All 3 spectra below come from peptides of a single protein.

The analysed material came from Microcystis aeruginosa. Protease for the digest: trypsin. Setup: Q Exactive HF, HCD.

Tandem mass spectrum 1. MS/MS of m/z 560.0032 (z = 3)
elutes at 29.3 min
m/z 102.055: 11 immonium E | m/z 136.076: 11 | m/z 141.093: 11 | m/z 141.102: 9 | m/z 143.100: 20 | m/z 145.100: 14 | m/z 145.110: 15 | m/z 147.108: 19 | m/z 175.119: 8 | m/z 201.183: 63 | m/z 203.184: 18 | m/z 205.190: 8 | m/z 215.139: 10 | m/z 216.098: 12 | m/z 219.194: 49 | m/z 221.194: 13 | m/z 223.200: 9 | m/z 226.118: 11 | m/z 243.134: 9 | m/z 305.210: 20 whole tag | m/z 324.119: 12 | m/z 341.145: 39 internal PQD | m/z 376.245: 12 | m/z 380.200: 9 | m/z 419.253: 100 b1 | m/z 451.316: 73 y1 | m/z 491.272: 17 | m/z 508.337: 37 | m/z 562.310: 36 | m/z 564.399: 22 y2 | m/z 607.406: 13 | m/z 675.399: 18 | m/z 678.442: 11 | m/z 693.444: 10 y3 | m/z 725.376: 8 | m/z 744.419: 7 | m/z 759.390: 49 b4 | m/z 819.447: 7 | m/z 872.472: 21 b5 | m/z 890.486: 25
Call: (itraq8)-NPQDILEIK(itraq8)
Est. probability: 99%

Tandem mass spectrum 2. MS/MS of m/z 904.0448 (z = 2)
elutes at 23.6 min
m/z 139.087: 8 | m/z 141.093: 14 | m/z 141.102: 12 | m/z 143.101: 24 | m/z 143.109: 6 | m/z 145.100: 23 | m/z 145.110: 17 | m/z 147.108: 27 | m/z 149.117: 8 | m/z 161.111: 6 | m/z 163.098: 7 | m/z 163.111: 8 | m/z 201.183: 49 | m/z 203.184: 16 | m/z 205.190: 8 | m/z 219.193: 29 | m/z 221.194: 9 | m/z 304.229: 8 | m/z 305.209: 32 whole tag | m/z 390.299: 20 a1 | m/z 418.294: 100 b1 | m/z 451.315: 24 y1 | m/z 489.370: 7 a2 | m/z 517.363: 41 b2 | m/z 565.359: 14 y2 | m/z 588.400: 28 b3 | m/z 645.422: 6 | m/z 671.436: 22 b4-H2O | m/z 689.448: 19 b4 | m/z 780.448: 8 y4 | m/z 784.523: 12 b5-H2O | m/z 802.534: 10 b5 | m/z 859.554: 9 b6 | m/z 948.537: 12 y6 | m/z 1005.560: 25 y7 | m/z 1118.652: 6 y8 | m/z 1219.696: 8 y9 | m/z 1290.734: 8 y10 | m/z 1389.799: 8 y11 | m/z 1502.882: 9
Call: (itraq8)-IVATIGPASQNK(itraq8)
Est. probability: 99%

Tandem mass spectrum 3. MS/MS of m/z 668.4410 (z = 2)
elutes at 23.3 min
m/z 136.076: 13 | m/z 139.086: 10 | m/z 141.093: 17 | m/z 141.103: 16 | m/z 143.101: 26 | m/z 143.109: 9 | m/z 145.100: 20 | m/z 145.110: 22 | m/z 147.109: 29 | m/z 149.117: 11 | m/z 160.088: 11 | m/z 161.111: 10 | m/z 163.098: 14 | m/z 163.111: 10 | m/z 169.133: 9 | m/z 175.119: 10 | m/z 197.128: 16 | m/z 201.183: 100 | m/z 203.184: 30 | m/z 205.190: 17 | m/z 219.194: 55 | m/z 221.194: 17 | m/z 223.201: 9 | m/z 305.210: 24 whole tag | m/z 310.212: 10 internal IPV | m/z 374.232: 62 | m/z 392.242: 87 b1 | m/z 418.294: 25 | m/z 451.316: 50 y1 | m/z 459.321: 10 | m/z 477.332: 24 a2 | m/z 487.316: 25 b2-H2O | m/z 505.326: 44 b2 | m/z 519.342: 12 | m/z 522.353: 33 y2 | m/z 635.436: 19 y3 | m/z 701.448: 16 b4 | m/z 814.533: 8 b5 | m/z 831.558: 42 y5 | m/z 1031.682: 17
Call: (itraq8)-SIPVIAK(itraq8)
Est. probability: 99%

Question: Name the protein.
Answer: Pyruvate kinase (MAE_27980, B0JJH8).

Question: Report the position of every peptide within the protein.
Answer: IVATIGPASQNK (12-23), NPQDILEIK (202-210), SIPVIAK (219-225).

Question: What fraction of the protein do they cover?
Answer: 28 of its 591 residues (5%).